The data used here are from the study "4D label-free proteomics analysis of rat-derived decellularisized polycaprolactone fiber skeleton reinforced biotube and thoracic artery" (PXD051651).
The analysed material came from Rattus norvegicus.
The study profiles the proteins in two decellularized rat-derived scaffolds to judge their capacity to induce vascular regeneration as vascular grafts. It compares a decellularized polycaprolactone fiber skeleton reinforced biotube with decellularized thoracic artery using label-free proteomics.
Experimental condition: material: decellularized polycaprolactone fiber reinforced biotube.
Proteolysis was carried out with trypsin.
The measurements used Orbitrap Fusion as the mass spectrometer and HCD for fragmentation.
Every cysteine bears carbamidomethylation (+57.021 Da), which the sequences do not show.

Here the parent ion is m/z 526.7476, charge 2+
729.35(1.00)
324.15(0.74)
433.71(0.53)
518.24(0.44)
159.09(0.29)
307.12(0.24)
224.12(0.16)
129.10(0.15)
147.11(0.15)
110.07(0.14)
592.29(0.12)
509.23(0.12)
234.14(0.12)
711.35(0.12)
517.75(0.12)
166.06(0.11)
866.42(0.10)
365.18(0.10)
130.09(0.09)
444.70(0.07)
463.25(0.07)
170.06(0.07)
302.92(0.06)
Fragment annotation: {"y1": 147.11, "y2": 234.14, "y4": 463.25, "y5": 592.29, "y6": 729.35, "y6++": 365.18, "y7": 866.42, "y7++": 433.71, "b2": 324.15, "y1-H2O": 129.10, "y1-NH3": 130.09, "y6-H2O": 711.35, "parent-H2O++": 517.75, "parent-NH3++": 518.24, "imm H": 110.07, "imm W": 159.09}
Peptide candidates:
1) WHHEQTSK: 99%
PTMs: none
Calculated mass: 1051.4835 Da
Error: -2.7 ppm
Order not shown by the fragments: Q5-T6